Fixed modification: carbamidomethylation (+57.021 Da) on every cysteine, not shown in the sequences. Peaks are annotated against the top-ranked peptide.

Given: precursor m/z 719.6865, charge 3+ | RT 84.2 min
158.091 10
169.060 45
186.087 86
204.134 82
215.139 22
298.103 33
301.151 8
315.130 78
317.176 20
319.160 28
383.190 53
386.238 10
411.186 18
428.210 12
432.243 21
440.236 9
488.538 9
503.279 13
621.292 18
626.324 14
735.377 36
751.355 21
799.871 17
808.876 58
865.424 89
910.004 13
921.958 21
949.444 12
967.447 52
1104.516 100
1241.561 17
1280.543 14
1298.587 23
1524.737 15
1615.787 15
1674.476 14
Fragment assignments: [(204.134, "y2"), (319.160, "y3"), (432.243, "y4"), (503.279, "y5"), (735.377, "y7"), (967.447, "y9"), (1104.516, "y10"), (1241.561, "y11"), (621.292, "y11++"), (751.355, "y13++"), (808.876, "y14++"), (865.424, "y15++"), (921.958, "y16++"), (186.087, "b2"), (315.130, "b3"), (428.210, "b4"), (301.151, "y3-H2O"), (949.444, "y9-H2O"), (799.871, "y14-H2O++"), (169.060, "b2-NH3"), (298.103, "b3-NH3"), (411.186, "b4-NH3"), (158.091, "a2")]
Suggested sequence: ANELLDIFHHTMTMALDGK [very high]
Modifications: none; Theoretical neutral mass: 2156.0394 Da; Error: -0.8 ppm; Share of listed intensity explained: 79%; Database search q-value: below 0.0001; Observed mass: 2156.038 Da

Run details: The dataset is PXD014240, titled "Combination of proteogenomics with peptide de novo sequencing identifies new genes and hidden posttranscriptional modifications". Species: Sordaria macrospora. Conditions of this sample: strain: R19027 (wild type); genotype: wild type; genome: PRJNA391581; material: mycelium; time: 7 days; medium: BMM liquid medium; method: trypsin digestion, pH 8. Protein digestion was performed with trypsin.